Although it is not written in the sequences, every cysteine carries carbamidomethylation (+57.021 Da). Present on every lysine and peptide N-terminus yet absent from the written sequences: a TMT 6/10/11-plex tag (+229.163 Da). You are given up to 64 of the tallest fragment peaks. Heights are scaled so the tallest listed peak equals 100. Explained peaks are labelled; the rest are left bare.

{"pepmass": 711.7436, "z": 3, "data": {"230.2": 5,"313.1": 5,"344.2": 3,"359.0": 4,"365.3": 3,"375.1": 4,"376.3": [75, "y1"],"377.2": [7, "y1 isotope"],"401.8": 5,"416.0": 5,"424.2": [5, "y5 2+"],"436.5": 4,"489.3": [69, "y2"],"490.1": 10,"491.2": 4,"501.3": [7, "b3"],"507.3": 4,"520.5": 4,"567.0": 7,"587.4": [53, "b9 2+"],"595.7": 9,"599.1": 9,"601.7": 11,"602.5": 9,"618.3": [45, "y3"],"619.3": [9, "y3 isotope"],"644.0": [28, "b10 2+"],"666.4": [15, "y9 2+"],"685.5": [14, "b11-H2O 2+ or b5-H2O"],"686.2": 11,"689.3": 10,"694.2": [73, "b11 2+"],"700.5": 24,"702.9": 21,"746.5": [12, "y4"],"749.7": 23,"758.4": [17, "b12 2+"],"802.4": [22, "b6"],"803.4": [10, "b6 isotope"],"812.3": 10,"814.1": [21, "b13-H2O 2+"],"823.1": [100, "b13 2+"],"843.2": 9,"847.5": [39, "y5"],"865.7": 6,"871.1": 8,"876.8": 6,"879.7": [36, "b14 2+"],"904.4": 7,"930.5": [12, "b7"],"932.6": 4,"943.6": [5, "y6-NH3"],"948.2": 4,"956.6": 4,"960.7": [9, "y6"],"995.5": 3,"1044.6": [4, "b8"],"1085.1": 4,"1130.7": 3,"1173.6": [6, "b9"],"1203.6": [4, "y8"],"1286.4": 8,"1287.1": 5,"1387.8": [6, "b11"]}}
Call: SLATTVQNELTQELK
Certainty: very strong, 99%
Modified residues: only the fixed ones
Theoretical neutral mass: 2132.2094 Da
Bond coverage: 10 of 14
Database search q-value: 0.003
Protein's organism: Escherichia coli
Observed mass: 2132.209 Da
Residues whose order the peaks leave open: S1-A3, T4-V6

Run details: The sample was taken from Escherichia coli. Experimental condition: strain: K-12 ΔrseA ΔrseP (KK377); material: cells; extract: membrane fraction; medium: L broth with 0.4% glucose, 1 mM IPTG, 1 mM cAMP; time: mid-log phase; method: TMT 6-plex, SPS-MS3, Orbitrap Fusion Lumos, CID ion trap MS2; tmt channels: RseP wild type and RseP(E23Q) mutant, 3 replicates each. Protease for the digest: trypsin. Fragment tolerance: 0.5 m/z.